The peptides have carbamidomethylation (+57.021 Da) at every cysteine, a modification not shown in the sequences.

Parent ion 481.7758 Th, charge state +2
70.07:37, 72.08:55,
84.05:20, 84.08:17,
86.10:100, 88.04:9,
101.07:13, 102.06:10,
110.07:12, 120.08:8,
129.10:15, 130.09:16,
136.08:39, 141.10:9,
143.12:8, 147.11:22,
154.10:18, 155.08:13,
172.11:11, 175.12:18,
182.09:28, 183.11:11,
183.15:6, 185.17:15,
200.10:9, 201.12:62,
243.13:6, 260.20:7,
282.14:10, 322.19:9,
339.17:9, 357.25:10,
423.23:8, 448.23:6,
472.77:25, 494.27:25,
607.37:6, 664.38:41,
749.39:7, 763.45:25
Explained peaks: 86.10 [imm. L/I] | 72.08 [imm. V] | 664.38 [y6] | 182.09 [b2-H2O] | 763.45 [y7] | 494.27 [y4] | 472.77 [precursor-H2O++] | 84.05 [imm. Q-NH3] | 175.12 [y1] | 101.07 [a1] | 172.11 [a2] | 282.14 [b3-NH3] | 339.17 [b4-NH3] | 200.10 [b2] | 322.19 [y2] | 120.08 [imm. F] | 423.23 [y3]
Possible identities:
#1 QAVGLATFR - 0.99
PTMs: none | Formula: C43H71N13O12 | Precursor error: +2.6 ppm | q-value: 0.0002 | Observed mass: 961.537 Da

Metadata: Digestion: trypsin. Fragmentation by HCD.